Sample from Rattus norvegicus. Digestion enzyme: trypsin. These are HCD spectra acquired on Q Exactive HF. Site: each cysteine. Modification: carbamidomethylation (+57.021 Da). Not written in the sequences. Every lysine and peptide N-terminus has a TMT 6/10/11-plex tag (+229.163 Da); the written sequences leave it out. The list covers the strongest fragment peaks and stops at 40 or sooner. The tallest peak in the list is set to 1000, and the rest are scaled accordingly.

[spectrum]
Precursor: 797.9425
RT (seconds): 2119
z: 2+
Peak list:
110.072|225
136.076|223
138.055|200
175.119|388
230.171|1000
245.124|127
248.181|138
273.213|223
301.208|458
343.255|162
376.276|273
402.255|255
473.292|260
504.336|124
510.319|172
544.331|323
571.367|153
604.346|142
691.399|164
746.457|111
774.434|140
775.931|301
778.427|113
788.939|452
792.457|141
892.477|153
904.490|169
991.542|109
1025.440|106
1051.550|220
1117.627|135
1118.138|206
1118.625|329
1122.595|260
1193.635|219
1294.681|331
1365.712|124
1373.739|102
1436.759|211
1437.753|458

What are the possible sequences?
ATAAFSNVGTAISR
Reliability: 0.99

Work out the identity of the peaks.
mz,ion
175.119,y1
604.346,y6
904.490,y9
1051.550,y10
1122.595,y11
1193.635,y12
1294.681,y13
301.208,b1
402.255,b2
473.292,b3
544.331,b4
691.399,b5
778.427,b6
892.477,b7
991.542,b8
245.124,y2-NH3
273.213,a1
788.939,prec-H2O++
230.171,tag ion

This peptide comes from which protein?
TPD52 like 1 (Tpd52l1, A0A8I6G8U7), residues 110 to 123.

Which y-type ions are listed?
y1, y6, y9, y10, y11, y12 and y13.